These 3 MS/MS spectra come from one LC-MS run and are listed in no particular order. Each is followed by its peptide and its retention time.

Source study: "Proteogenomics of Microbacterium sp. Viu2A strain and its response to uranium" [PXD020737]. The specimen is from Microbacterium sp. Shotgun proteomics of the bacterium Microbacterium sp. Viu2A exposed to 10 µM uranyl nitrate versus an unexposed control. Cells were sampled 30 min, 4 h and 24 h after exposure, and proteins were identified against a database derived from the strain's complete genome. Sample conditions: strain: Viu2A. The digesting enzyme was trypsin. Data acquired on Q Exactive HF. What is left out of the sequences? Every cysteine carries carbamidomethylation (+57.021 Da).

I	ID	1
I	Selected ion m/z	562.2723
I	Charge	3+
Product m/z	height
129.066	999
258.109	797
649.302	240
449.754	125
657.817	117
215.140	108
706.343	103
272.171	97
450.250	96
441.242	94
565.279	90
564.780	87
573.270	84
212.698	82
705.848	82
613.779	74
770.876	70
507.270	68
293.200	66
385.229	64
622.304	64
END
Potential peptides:
1. GAELADDDERARNPR | almost certain
Peaks accounted for: 129.066 (b2) | 258.109 (b3) | 272.171 (y2) | 385.229 (y6++) | 441.242 (y7-NH3++) | 449.754 (y7++) | 507.270 (y8++) | 564.780 (y9++) | 565.279 (y9++ iso1) | 613.779 (y10-NH3++) | 622.304 (y10++) | 649.302 (y11-NH3++) | 657.817 (y11++) | 705.848 (y12-NH3++)
Recorded at 16.6 min

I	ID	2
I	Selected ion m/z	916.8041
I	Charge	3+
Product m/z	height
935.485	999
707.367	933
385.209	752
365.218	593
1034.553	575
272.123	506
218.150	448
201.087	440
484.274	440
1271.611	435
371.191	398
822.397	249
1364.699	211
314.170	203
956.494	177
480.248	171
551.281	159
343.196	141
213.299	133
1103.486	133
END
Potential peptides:
1. IAEAVKSEQAEDISDKVLDGVADFAK | almost certain
Peaks accounted for: 201.087 (internal-AE) | 218.150 (y2) | 272.123 (internal-AEA) | 314.170 (b3) | 343.196 (internal-DKV) | 365.218 (y3) | 371.191 (internal-AEAV) | 385.209 (b4) | 480.248 (y4) | 484.274 (b5) | 551.281 (y5) | 707.367 (y7) | 822.397 (y8) | 935.485 (y9) | 956.494 (b9) | 1034.553 (y10) | 1271.611 (b12) | 1364.699 (y13)
Recorded at 96.7 min

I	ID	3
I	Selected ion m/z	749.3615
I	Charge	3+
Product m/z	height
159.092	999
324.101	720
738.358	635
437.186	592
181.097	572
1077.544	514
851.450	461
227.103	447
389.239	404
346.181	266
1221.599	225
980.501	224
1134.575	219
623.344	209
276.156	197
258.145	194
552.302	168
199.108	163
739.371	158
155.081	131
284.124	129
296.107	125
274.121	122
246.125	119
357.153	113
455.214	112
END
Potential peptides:
1. YCLITSWTSGPELDAYIEK | almost certain
Peaks accounted for: 155.081 (internal-GP) | 159.092 (imm. W) | 199.108 (internal-PE-CO) | 227.103 (internal-PE) | 246.125 (internal-CL-CO) | 258.145 (y2-H2O) | 274.121 (internal-CL) | 276.156 (y2) | 284.124 (internal-GPE) | 296.107 (a2) | 324.101 (b2) | 389.239 (y3) | 437.186 (b3) | 455.214 (internal-PELD) | 552.302 (y4) | 623.344 (y5) | 738.358 (b6) | 851.450 (y7) | 980.501 (y8) | 1077.544 (y9) | 1134.575 (y10) | 1221.599 (y11)
Recorded at 116.2 min